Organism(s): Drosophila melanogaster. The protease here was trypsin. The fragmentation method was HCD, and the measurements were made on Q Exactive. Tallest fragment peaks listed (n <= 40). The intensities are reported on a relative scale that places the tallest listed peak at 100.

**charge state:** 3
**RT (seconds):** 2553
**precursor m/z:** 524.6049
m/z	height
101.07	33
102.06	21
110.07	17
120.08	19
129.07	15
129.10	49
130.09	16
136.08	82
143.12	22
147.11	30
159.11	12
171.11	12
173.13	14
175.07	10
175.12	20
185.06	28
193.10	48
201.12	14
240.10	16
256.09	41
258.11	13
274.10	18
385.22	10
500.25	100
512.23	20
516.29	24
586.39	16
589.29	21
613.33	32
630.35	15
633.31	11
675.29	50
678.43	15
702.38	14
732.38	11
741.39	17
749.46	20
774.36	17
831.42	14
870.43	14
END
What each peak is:
- y1 +K, 147.11
- y5, 589.29
- y6 +L, 702.38
- y7 +E, 831.42
- b3 +RLD, 385.22
- b4 +D, 500.25
- b5 +L, 613.33
- b6 +Q, 741.39
- b7 +E, 870.43
- y1-H2O, 129.10
- y1-NH3, 130.09
- y2-NH3, 201.12
- immonium Q, 101.07
- immonium E, 102.06
Sequence: RLDDLQELNEQAK [firm, 99%]
Elemental formula: C65H110N20O25
Monoisotopic mass: 1570.7951 Da
Mass error: -1.4 ppm
Protein match: Nuclear pore complex protein Nup214 (Nup214, Q9W1X4)
Location: 649-661
Protein's organism: Drosophila melanogaster